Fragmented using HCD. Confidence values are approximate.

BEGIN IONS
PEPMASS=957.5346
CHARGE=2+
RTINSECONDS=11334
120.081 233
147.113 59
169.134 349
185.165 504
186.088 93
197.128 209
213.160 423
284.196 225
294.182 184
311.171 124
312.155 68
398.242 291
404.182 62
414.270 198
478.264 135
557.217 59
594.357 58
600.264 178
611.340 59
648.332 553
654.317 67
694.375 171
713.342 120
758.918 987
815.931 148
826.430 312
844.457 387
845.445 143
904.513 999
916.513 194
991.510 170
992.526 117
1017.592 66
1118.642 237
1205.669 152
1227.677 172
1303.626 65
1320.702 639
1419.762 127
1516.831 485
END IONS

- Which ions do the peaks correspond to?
  147.11 -> y1+, 294.18 -> y2+, 694.38 -> y6+, 904.51 -> y8+, 1017.59 -> y9+, 1118.64 -> y10+, 1205.67 -> y11+, 1320.70 -> y12+, 1419.76 -> y13+, 1516.83 -> y14+, 758.92 -> y14++, 815.93 -> y15++, 213.16 -> b2+, 284.20 -> b3+, 398.24 -> b4+, 594.36 -> b6+, 478.26 -> b5-NH3+, 992.53 -> b10-H2O+, 185.17 -> a2+, 169.13 -> int PV-CO, 186.09 -> int AN, 197.13 -> int PV, 311.17 -> int NPV, 312.16 -> int PVN[Deamidated], 611.34 -> int PITAEV, 120.08 -> imm(F)

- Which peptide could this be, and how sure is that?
  #1 VIANPVN[Deamidated]STIPITAEVFK (prob. 99%)

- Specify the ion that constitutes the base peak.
  Peak m/z 904.513 -> y8+: the last 8 residues (PITAEVFK), charge 1+.

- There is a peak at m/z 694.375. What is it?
  Assignment for m/z 694.375: y6+, i.e. the last 6 residues (TAEVFK), charge 1+.